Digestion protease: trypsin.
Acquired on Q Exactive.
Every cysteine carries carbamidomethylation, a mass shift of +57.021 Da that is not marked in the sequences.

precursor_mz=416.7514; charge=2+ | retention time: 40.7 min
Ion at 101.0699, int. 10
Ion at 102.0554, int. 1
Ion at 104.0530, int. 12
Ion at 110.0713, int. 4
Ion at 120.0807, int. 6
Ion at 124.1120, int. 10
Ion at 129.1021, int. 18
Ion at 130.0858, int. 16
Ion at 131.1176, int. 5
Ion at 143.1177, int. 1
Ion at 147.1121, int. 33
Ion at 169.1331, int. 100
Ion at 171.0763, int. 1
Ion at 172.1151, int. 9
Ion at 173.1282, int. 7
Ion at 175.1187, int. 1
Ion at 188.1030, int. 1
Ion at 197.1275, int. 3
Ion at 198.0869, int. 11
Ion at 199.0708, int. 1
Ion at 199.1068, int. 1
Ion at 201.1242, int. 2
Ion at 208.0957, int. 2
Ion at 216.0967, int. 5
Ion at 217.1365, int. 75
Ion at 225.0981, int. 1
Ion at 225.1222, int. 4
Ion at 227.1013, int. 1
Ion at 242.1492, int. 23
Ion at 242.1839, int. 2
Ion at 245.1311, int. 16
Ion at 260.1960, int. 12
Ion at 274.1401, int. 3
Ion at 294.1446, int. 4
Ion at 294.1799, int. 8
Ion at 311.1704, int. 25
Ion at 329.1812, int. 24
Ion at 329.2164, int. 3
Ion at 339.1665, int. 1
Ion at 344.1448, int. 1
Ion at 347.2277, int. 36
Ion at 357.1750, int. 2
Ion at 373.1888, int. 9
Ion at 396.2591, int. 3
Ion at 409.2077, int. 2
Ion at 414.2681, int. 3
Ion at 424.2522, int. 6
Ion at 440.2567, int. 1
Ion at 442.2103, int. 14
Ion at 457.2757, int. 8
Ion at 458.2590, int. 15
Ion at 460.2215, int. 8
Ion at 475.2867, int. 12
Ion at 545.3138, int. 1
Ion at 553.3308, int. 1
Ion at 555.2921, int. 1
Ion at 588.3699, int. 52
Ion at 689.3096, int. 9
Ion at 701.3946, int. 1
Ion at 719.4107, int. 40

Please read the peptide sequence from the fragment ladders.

Precursor neutral mass is 831.488 Da (m/z 416.7514, charge state 2+).

y ladder as read from the C-terminus, with water plus a proton (19.018) as the base:
y1 147.1121: +128.0943 = K
y2 260.1960: +113.0839 = L/I
y3 347.2277: +87.0317 = S
y4 475.2867: +128.0590 = Q
y5 588.3699: +113.0832 = L/I
y6 719.4107: +131.0408 = M
Delta (MH+ - last y): 113.08 = L/I

We match the spectrum to IMLQSIK, calculated mass 831.489 Da. Note that the steps do not separate L from I.

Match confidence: very high, 99%
Fragment annotation:
101.0699  imm. Q
104.0530  imm. M
129.1021  y(1)-H2O
130.0858  y(1)-NH3
147.1121  y(1)
173.1282  internal SI-CO
188.1030  internal QS-CO
198.0869  internal QS-H2O
201.1242  internal SI
216.0967  internal QS
217.1365  a(2)
242.1492  internal LQ
242.1839  y(2)-H2O
245.1311  b(2)
260.1960  y(2)
311.1704  internal LQS-H2O
329.1812  internal LQS
329.2164  y(3)-H2O
347.2277  y(3)
373.1888  internal MLQ
457.2757  y(4)-H2O
458.2590  y(4)-NH3
460.2215  internal MLQS
475.2867  y(4)
555.2921  b(5)-H2O
588.3699  y(5)
701.3946  y(6)-H2O
719.4107  y(6)